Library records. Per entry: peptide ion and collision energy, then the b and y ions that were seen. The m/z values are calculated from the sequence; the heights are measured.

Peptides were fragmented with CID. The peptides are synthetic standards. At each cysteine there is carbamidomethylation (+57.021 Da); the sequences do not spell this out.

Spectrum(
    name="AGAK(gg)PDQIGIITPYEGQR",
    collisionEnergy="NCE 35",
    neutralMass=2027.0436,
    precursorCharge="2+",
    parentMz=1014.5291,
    mass_to_charge=[360.199, 442.241, 489.242, 652.305, 654.321, 688.880, 749.358, 770.412, 782.379, 793.912, 834.933, 850.405, 895.463, 914.981, 950.500, 952.485, 963.489, 979.010, 1065.569, 1076.573, 1133.595, 1178.653, 1246.679, 1279.700, 1374.738, 1376.753, 1489.765, 1539.817, 1586.817, 1668.859, 1853.939],
    rel=[8, 37, 4, 3, 10, 1, 100, 1, 9, 5, 1, 98, 46, 8, 9, 8, 45, 2, 25, 9, 71, 63, 14, 47, 15, 3, 2, 3, 87, 6, 3],
    annotation=["y3", "b4", "y4", "y5", "b6", "b13++", "y6", "b14++", "b7", "y14++", "b15++", "y7", "b8", "y15++", "y16++", "b9", "y8", "y17++", "b10", "y9", "y10", "b11", "y11", "b12", "y12", "b13", "y13", "b14", "y14", "b15", "b17"]
)

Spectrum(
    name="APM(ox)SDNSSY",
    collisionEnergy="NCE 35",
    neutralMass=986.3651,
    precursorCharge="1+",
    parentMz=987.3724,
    mass_to_charge=[316.133, 403.165, 470.188, 518.192, 585.215, 632.234, 672.247, 719.266, 806.299, 819.283, 916.335],
    rel=[15, 10, 3, 79, 9, 100, 21, 87, 70, 67, 67],
    annotation=["b3", "b4", "y4", "b5", "y5", "b6", "y6", "b7", "b8", "y7", "y8"]
)

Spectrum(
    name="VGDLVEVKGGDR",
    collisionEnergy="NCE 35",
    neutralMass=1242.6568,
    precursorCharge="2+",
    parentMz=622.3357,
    mass_to_charge=[175.119, 272.124, 290.146, 316.180, 347.167, 380.701, 385.208, 404.189, 430.235, 477.766, 484.277, 486.777, 532.284, 535.280, 544.291, 572.801, 613.319, 631.352, 712.388, 760.395, 840.483, 859.463, 897.504, 972.547, 1069.552, 1087.574, 1144.596],
    rel=[2, 17, 1, 1, 5, 3, 19, 50, 12, 2, 14, 40, 44, 4, 26, 28, 35, 35, 14, 100, 5, 48, 4, 5, 17, 4, 1],
    annotation=["y1", "b3", "y2", "y6++", "y3", "y7++", "b4", "y4", "y8++", "b10++", "b5", "y9++", "y5", "b11++", "y10++", "y11++", "b6", "y6", "b7", "y7", "b8", "y8", "b9", "y9", "b11", "y10", "y11"]
)

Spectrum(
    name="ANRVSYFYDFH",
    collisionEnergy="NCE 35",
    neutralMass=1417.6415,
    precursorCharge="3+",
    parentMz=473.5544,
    mass_to_charge=[156.077, 264.648, 291.121, 303.145, 342.188, 346.180, 364.656, 418.172, 419.714, 441.257, 446.187, 489.703, 501.246, 528.289, 558.759, 581.235, 617.288, 674.309, 691.352, 728.304, 838.421, 891.367],
    rel=[1, 4, 19, 13, 5, 12, 63, 26, 43, 6, 19, 4, 4, 15, 7, 100, 7, 8, 33, 40, 10, 5],
    annotation=["y1", "b5++", "y4++", "y2", "b3", "b6++", "y5++", "y3", "b7++", "b4", "y6++", "y7++", "b8++", "b5", "b9++", "y4", "y9++", "y10++", "b6", "y5", "b7", "y6"]
)

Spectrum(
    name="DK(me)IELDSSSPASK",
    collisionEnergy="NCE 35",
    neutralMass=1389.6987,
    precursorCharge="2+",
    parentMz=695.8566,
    mass_to_charge=[234.145, 258.145, 371.229, 402.235, 489.267, 500.271, 543.769, 567.288, 576.299, 579.288, 613.356, 622.804, 638.343, 663.331, 728.383, 778.358, 815.415, 891.442, 902.447, 989.479, 1020.484, 1133.568, 1157.568, 1244.600],
    rel=[6, 3, 7, 19, 8, 14, 1, 2, 3, 2, 15, 2, 100, 68, 45, 18, 3, 22, 4, 19, 25, 18, 11, 8],
    annotation=["y2", "b2", "b3", "y4", "y5", "b4", "b10++", "y11++", "y6", "b11++", "b5", "b12++", "y12++", "y7", "b6", "y8", "b7", "y9", "b8", "b9", "y10", "y11", "b11", "b12"]
)

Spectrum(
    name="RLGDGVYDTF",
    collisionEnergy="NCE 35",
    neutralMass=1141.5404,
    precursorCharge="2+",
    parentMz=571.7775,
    mass_to_charge=[166.086, 267.134, 381.201, 382.161, 438.714, 442.241, 489.238, 545.224, 598.331, 701.314, 761.394, 873.362, 876.421, 977.469],
    rel=[8, 17, 2, 6, 5, 5, 100, 23, 42, 3, 23, 2, 28, 43],
    annotation=["y1", "y2", "b7++", "y3", "b8++", "b4", "b9++", "y4", "b6", "y6", "b7", "y8", "b8", "b9"]
)

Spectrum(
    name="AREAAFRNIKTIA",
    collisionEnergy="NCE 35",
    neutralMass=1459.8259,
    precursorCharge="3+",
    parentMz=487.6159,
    mass_to_charge=[203.139, 228.146, 357.188, 401.720, 408.259, 428.225, 432.282, 458.741, 515.283, 552.830, 579.331, 617.351, 629.854, 686.396, 695.402],
    rel=[4, 1, 2, 4, 13, 1, 2, 43, 10, 2, 100, 2, 12, 5, 1],
    annotation=["y2", "b2", "b3", "b7++", "y7++", "b4", "y4", "b8++", "b9++", "y10++", "b10++", "y11++", "b11++", "b12++", "y12++"]
)

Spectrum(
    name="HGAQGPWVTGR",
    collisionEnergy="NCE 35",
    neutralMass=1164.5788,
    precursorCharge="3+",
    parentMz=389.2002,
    mass_to_charge=[175.119, 216.632, 226.106, 232.140, 274.632, 309.672, 333.188, 358.198, 367.672, 394.183, 417.206, 432.257, 451.205, 467.730, 496.241, 548.258, 618.336, 734.337],
    rel=[5, 24, 3, 30, 16, 5, 100, 57, 68, 11, 68, 76, 49, 35, 27, 5, 22, 30],
    annotation=["y1", "y4++", "b5++", "y2", "b6++", "y5++", "y3", "y6++", "b7++", "b4", "b8++", "y4", "b5", "b9++", "b10++", "b6", "y5", "b7"]
)

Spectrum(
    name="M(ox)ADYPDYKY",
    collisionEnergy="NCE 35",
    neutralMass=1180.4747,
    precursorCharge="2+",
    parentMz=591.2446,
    mass_to_charge=[182.081, 219.080, 310.176, 334.107, 343.163, 424.695, 473.239, 497.170, 500.708, 685.319, 709.250, 848.383, 872.313, 963.409, 1000.408, 1034.447],
    rel=[8, 22, 27, 31, 3, 2, 61, 69, 13, 100, 31, 44, 48, 37, 26, 4],
    annotation=["y1", "b2", "y2", "b3", "y5++", "y6++", "y3", "b4", "b8++", "y5", "b6", "y6", "b7", "y7", "b8", "y8"]
)

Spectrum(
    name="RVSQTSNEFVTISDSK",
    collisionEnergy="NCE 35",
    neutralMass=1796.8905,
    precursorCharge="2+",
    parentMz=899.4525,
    mass_to_charge=[343.209, 349.172, 436.204, 451.720, 471.267, 525.254, 549.288, 572.315, 574.788, 613.799, 625.312, 650.336, 659.347, 664.322, 725.370, 728.352, 749.404, 771.868, 773.390, 782.884, 821.402, 826.400, 902.433, 1025.515, 1049.501, 1139.558, 1148.569, 1226.590, 1249.617, 1327.638, 1362.701, 1449.733, 1542.728, 1564.760, 1651.792],
    rel=[3, 7, 44, 3, 5, 3, 18, 6, 3, 1, 7, 62, 5, 2, 4, 2, 19, 5, 14, 1, 2, 4, 11, 5, 32, 3, 93, 8, 34, 4, 70, 17, 2, 100, 11],
    annotation=["b3", "y3", "y4", "b8++", "b4", "b9++", "y5", "b5", "b10++", "y11++", "b11++", "y6", "b6", "y12++", "b13++", "y13++", "y7", "y14++", "b7", "b14++", "y15++", "b15++", "b8", "y9", "b9", "y10", "b10", "y11", "b11", "y12", "b12", "b13", "y14", "b14", "b15"]
)

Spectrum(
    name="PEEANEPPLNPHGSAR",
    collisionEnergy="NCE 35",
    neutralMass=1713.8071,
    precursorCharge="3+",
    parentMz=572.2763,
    mass_to_charge=[227.103, 246.156, 264.138, 312.664, 356.145, 369.686, 390.210, 426.228, 427.182, 474.754, 523.281, 527.268, 541.225, 587.802, 624.321, 644.823, 663.310, 670.268, 680.342, 735.336, 738.364, 744.863, 767.321, 770.855, 809.384, 851.448, 948.501, 977.457, 1045.554, 1091.500],
    rel=[5, 5, 3, 7, 5, 3, 6, 3, 5, 4, 100, 4, 8, 2, 17, 8, 3, 14, 7, 11, 6, 15, 3, 2, 4, 1, 2, 3, 4, 3],
    annotation=["b2", "y2", "y5++", "y6++", "b3", "y7++", "y4", "y8++", "b4", "y9++", "y10++", "y5", "b5", "y11++", "y6", "y12++", "b12++", "b6", "y13++", "b14++", "y7", "y14++", "b7", "b15++", "y15++", "y8", "y9", "b9", "y10", "b10"]
)